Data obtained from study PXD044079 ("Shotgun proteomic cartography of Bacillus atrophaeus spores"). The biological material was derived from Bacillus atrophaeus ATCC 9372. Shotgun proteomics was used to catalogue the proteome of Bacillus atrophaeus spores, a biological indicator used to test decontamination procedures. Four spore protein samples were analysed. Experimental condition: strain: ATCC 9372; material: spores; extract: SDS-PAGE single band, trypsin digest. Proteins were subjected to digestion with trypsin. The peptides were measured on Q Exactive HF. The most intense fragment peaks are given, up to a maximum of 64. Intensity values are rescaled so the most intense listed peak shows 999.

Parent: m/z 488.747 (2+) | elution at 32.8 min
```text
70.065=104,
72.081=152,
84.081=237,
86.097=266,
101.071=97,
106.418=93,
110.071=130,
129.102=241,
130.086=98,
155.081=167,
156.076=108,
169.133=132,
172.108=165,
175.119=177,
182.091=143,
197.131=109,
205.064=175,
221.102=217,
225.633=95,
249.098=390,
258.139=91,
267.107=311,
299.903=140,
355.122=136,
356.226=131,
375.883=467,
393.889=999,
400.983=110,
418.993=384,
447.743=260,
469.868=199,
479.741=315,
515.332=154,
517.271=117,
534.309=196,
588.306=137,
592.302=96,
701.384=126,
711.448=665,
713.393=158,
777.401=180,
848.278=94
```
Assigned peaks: {"175.119": "y1 +R", "517.271": "y4 +NEV", "588.306": "y5 +A", "701.384": "y6 +L", "205.064": "b2 +M(+15.99)G", "479.741": "parent-H2O²⁺", "72.081": "Imm-V", "86.097": "Imm-L/I"}
Assignment: M(+15.99)GALANEVR
Estimated confidence: confident
Other candidates: none
PTMs: oxidation on M1
Formula: C39H69N13O14S
Monoisotopic mass: 975.4808 Da
Cleavages seen: 5 of 8
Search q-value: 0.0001
Protein match: Phenylalanine--tRNA ligase alpha subunit (pheS, A0ABN3ZGE0)
Taxon: Bacillus atrophaeus